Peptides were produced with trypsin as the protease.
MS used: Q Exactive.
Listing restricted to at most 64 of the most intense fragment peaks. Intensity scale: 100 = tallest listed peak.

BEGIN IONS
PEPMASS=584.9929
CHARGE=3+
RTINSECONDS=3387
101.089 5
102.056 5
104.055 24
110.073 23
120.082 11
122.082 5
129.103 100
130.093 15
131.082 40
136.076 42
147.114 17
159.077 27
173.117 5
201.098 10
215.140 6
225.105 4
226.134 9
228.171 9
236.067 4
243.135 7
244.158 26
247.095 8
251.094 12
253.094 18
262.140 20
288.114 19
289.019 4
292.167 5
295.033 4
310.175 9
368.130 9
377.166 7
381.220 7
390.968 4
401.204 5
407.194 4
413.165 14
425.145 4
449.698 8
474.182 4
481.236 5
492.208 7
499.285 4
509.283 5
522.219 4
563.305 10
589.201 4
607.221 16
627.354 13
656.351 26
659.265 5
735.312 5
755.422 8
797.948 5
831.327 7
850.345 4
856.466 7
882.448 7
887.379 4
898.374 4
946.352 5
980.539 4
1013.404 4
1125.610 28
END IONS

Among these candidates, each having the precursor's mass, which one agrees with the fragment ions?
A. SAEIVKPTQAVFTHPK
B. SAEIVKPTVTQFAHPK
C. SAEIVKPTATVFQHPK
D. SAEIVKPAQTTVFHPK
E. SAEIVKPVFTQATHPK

Best fit: C
How many b and y ions does each candidate match? 9 for A, 9 for B, 13 for C, 9 for D and 9 for E.

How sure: 0.99
Peaks accounted for: 102.056 imm E, 110.073 imm H, 120.082 imm F, 129.103 y1-H2O, 131.082 a2, 147.114 y1, 159.077 b2, 288.114 b3, 381.220 y3, 401.204 b4, 509.283 y4, 563.305 y10²⁺, 627.354 y11²⁺, 656.351 y5, 755.422 y6, 797.948 y14²⁺, 856.466 y7, 980.539 b10-H2O, 1125.610 y10